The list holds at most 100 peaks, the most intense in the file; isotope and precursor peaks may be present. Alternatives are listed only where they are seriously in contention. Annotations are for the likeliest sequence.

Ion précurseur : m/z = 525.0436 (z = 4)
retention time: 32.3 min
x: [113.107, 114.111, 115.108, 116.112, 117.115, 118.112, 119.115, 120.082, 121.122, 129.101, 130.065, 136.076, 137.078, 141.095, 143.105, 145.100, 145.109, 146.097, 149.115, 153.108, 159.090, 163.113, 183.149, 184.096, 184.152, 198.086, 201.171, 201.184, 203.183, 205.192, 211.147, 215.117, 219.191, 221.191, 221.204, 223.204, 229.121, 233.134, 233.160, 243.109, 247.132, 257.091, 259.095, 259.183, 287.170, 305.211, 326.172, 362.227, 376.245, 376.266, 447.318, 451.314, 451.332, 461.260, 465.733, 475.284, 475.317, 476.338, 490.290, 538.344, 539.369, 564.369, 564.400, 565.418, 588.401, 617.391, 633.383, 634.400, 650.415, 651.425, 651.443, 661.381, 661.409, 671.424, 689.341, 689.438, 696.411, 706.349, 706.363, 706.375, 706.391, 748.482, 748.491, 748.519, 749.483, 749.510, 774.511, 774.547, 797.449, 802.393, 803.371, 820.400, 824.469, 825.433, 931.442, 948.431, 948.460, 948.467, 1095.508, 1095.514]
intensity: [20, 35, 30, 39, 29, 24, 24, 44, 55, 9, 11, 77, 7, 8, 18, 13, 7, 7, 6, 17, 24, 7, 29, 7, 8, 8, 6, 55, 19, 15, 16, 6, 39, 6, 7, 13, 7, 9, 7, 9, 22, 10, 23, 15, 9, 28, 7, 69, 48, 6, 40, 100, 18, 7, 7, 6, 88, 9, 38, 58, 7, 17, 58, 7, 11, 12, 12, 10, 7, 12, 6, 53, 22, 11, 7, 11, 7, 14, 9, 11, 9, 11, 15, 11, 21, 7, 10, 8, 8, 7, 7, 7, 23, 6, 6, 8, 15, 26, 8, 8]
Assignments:
451.314: y1
564.400: y2
774.547: y4
696.411: y9^2
376.245: b1
490.290: b2
706.363: b4
820.400: b5
948.467: b6
1095.514: b7
689.341: b4-NH3
802.393: b5-H2O
803.371: b5-NH3
931.442: b6-NH3
326.172: internal-IDP
305.211: tag ion
113.107: reporter ion
114.111: reporter ion
115.108: reporter ion
116.112: reporter ion
117.115: reporter ion
118.112: reporter ion
119.115: reporter ion
121.122: reporter ion
Possible identities:
  [iTRAQ8plex]-ANTDNQFIDPLLK[iTRAQ8plex] (confidence 0.99)
PTMs: an iTRAQ 8-plex tag on the N-terminus and an iTRAQ 8-plex tag on K13
Monoisotopic mass: 2096.1727 Da
Precursor mass error: -13.1 ppm
Matched intensity: 33%
Bonds covered: 9 of 12
Source protein: acetyl-CoA carboxytransferase (accA1, E6Y6R8)
Location: 496-508
Taxon: Arachis hypogaea
Measured neutral mass: 2096.145 Da

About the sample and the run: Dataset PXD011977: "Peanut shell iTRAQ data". The analysed material came from Arachis hypogaea. Experimental condition: run type: fraction series; material: shell; extract: high-pH reversed-phase peptide fraction; itraq channels: mixed treatment conditions. Digestion was done with trypsin. The mass spectrometer was TripleTOF 5600.